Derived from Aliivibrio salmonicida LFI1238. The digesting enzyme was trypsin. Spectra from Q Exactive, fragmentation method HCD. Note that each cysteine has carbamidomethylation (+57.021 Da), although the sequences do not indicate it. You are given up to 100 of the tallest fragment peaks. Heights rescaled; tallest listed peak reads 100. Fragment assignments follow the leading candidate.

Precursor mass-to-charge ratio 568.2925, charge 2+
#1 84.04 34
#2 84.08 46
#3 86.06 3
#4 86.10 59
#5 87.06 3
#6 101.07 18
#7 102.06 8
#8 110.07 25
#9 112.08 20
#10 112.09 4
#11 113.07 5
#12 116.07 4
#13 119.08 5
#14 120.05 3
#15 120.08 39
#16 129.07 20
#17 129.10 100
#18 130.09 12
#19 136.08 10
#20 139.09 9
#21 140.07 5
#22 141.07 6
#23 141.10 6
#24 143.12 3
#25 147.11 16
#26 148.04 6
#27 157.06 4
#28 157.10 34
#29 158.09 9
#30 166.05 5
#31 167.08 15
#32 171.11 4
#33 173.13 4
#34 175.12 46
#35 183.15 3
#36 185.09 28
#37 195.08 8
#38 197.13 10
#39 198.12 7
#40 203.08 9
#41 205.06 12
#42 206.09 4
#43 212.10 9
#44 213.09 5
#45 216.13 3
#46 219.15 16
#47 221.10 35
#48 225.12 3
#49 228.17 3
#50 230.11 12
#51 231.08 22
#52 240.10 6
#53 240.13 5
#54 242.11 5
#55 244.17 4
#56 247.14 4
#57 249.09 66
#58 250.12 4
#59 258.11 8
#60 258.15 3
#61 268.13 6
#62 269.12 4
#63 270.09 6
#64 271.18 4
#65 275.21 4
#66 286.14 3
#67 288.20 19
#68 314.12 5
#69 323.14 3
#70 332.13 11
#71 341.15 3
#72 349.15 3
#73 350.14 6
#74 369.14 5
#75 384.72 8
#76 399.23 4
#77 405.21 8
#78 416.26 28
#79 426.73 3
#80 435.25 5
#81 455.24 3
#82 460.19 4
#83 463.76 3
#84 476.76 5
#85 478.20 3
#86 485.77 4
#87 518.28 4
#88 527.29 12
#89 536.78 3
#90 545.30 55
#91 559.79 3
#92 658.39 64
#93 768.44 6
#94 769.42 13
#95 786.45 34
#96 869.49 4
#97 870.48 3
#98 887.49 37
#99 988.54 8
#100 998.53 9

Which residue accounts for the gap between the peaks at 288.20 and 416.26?
gap=128.06; residue=glutamine (Q); residue mass=128.06

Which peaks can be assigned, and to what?
84.04 → immonium E-H2O
86.10 → immonium L/I
101.07 → immonium Q
102.06 → immonium E
112.09 → immonium R-NH3
120.05 → a1
158.09 → y1-NH3
175.12 → y1
185.09 → b2-CH4SO
212.10 → internal TQ-H2O
221.10 → a2
230.11 → internal TQ
231.08 → b2-H2O
240.10 → internal EQ-H2O
249.09 → b2
258.11 → internal EQ
271.18 → y2-NH3
286.14 → b3-CH4SO
288.20 → y2
332.13 → b3-H2O
350.14 → b3
384.72 → y6-H2O++
399.23 → y3-NH3
416.26 → y3
435.25 → y7-H2O++
460.19 → b4-H2O
478.20 → b4
485.77 → y8-H2O++
527.29 → y4-H2O
545.30 → y4
658.39 → y5
768.44 → y6-H2O
769.42 → y6-NH3
786.45 → y6
869.49 → y7-H2O
887.49 → y7
988.54 → y8

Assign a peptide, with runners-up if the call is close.
1. M(ox)TTQLEQLR, probability 0.99

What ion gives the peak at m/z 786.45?
It is y6 at m/z 786.45: the last 6 residues (QLEQLR), charge 1+.